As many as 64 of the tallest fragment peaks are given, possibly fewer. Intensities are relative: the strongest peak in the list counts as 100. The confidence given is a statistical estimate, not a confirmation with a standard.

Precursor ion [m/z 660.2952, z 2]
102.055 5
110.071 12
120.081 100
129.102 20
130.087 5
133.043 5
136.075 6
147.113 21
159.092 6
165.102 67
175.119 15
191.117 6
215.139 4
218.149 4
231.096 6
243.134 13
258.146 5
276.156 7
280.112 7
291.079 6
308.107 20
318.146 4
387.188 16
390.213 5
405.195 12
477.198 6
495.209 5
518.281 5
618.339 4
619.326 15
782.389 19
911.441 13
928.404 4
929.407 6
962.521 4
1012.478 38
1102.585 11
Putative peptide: FC[Carbamidomethyl]TEYTIEEK 0.99
Chemical formula: C58H86N12O21S; Theoretical neutral mass: 1318.5751 Da; Share of listed intensity explained: 68%; Cleavages seen: 8 of 9; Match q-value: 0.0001; Observed mass: 1318.576 Da
Ion assignments: 102.055 is imm(E), 120.081 is imm(F), 129.102 is y1-H2O, 130.087 is y1-NH3, 133.043 is imm(C(cam)), 136.075 is imm(Y), 147.113 is y1, 215.139 is int TI, 231.096 is int TE, 243.134 is int IE, 258.146 is y2-H2O, 276.156 is y2, 280.112 is a2, 308.107 is b2, 387.188 is y3-H2O, 405.195 is y3, 495.209 is int TEYT, 518.281 is y4, 619.326 is y5, 782.389 is y6, 911.441 is y7, 1012.478 is y8

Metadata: The sample was digested using trypsin. Run on Q Exactive.